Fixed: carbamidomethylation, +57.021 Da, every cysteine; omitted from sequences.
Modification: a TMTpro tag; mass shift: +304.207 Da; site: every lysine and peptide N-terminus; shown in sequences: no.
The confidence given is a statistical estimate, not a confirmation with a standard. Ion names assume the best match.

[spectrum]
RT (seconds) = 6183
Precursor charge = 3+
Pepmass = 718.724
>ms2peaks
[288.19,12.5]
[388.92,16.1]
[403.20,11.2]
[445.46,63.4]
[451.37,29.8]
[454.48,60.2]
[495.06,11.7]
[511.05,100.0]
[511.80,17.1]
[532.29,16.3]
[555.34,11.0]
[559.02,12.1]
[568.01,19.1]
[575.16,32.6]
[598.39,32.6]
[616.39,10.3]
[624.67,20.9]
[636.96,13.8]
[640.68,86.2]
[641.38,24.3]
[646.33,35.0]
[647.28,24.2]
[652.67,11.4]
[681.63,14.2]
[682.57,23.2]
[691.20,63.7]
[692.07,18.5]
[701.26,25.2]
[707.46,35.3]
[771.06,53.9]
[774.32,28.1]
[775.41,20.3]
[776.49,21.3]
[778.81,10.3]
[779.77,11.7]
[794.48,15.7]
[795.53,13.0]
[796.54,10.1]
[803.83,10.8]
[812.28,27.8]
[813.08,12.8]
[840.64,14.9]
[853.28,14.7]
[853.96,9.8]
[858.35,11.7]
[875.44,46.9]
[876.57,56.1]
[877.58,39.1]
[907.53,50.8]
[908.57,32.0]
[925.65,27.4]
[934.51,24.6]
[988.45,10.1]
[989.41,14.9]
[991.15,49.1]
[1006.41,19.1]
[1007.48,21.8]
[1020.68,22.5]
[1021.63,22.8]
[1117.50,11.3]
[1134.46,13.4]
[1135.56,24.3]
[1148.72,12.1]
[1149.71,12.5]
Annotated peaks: {"y2": 288.19, "y3": 403.20, "y4": 532.29, "y5": 646.33, "y6": 774.32, "y7": 875.44, "y8": 1006.41, "y9": 1134.46, "y9^2": 568.01, "y10^2": 624.67, "b4": 794.48, "b5": 907.53, "b6": 1020.68, "b7": 1148.72, "b7^2": 575.16, "b8^2": 640.68, "b9^2": 691.20, "b11^2": 812.28, "b12^2": 876.57, "b4-H2O": 776.49, "b5 isotope": 908.57}
Peptide: LFQTIIQMTQNEDLR (confident, 99%)
Mods: only the fixed ones | Elemental formula: C88[13C]7H157N23[15N]2O29S | Share of listed intensity explained: 39% | Cleavages seen: 10 of 14 | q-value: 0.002 | From protein: E3 ubiquitin-protein ligase HACE1 (HACE1, Q8IYU2) | Organism: Homo sapiens | Neutral mass: 2153.150 Da

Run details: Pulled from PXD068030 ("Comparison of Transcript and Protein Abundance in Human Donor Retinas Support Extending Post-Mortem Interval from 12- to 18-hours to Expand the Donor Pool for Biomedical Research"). The sample comes from Homo sapiens. Sample details: material: retina (macular punch inferior to fovea); mixed in multiplex: post-mortem interval 12 h and 18 h, 7 donors; fraction: high pH fraction 35% acetonitrile. Cleavage enzyme: trypsin. Data were collected with CID fragmentation on Orbitrap Eclipse. Fragment masses are of low resolution, good to about 0.5 m/z.